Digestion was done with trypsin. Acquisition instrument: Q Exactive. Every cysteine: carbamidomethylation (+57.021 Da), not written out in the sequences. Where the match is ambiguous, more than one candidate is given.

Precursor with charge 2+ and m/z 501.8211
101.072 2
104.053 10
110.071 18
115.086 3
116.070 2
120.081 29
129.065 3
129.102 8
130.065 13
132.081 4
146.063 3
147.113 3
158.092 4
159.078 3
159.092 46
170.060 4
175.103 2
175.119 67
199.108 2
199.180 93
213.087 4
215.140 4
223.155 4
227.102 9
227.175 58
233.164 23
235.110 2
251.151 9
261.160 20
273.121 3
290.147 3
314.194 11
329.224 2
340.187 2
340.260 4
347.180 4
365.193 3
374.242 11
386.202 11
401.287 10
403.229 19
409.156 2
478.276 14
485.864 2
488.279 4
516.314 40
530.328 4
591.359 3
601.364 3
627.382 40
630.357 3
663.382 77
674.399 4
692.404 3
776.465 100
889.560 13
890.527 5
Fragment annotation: F immonium at 120.081 | y1-NH3 at 158.092 | y1 at 175.119 | a2 at 199.180 | b2 at 227.175 | int(LF-CO) at 233.164 | int(LF) at 261.160 | y2-NH3 at 273.121 | y2 at 290.147 | b3 at 340.260 | int(LLF) at 374.242 | y3-NH3 at 386.202 | y3 at 403.229 | y4 at 516.314 | y5 at 663.382 | y6 at 776.465
Matches: {"LLLFILDR": 0.99}
Chemical formula: C49H83N11O11
Mass error: +0.3 ppm
Stretches of unproven order: none
Apparently also in the isolation window: HLNLLTWPEILR (3+), giving b2 at 251.151 | b3 at 365.193 | y3 at 401.287 | b4 at 478.276 | y4 at 530.328 | b5 at 591.359 | y5 at 627.382 | b6 at 692.404